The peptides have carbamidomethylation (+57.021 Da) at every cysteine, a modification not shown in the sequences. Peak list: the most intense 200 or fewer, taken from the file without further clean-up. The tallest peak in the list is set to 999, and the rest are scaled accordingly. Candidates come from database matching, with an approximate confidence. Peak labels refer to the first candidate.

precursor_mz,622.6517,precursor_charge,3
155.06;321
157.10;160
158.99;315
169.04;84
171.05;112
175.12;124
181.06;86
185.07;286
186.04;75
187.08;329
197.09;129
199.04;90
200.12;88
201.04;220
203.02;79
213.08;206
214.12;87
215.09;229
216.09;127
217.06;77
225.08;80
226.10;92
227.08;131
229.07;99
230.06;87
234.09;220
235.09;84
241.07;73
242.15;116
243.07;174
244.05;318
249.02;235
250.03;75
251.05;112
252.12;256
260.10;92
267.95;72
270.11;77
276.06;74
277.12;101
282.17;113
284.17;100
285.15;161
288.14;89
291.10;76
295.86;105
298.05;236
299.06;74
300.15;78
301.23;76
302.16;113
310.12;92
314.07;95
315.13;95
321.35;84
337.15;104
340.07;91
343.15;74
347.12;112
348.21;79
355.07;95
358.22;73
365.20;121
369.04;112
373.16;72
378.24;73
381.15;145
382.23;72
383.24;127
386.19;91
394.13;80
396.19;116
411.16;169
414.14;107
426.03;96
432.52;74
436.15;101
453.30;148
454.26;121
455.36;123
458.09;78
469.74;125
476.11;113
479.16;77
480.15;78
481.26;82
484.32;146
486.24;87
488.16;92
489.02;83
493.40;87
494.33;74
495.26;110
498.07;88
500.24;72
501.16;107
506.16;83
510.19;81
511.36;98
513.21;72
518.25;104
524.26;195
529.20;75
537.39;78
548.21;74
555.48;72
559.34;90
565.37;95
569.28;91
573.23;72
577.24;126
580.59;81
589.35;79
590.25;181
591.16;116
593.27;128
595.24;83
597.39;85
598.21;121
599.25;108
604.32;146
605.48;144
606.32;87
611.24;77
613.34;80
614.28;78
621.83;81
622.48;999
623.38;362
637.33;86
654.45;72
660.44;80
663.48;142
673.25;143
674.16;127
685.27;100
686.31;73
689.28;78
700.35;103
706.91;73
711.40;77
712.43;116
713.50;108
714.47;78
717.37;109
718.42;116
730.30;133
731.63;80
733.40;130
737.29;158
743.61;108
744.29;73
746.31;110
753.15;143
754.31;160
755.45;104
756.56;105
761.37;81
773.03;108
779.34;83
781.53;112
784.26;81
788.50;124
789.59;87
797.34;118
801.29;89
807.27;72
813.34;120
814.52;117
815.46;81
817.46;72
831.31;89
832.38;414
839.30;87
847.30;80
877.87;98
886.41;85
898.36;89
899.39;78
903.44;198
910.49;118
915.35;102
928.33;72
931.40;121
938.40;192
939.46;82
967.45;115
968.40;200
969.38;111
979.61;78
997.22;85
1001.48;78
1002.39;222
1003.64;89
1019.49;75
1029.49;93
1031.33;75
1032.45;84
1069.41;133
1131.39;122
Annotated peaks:
- y1, 155.06
- y4, 453.30
- y5, 590.25
- y6, 737.29
- y8, 938.40
- y8++, 469.74
- y9, 1069.41
- b2, 252.12
- b5, 595.24
- b5++, 298.05
- b7, 797.34
- b8, 928.33
- y8 M+1, 939.46
Peptide matches:
#1 K(+8)DIETTTMSNFHAQVK(+8)	0.99
PTMs: a heavy SILAC label on K1 and a heavy SILAC label on K16; Elemental formula: C67[13C]12H128N18[15N]4O27S; Calculated monoisotopic mass: 1864.9324 Da; Intensity explained: 9%; Source protein: Lysine-specific demethylase RSBN1L (RSBN1L, Q6PCB5); Location: 435-450; Protein's organism: Homo sapiens; Stretches of unproven order: K1-D2, I3-T5, S9-N10, A13-V15

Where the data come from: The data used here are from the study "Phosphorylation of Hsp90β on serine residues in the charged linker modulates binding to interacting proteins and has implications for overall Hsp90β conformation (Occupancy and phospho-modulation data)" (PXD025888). The origin of the sample is Homo sapiens. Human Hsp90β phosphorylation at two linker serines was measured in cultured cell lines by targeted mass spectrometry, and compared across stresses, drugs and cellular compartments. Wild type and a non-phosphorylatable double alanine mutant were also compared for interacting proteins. What were the spectra measured on? Orbitrap Fusion. Low-resolution MS/MS; allow 0.5 m/z on fragment masses.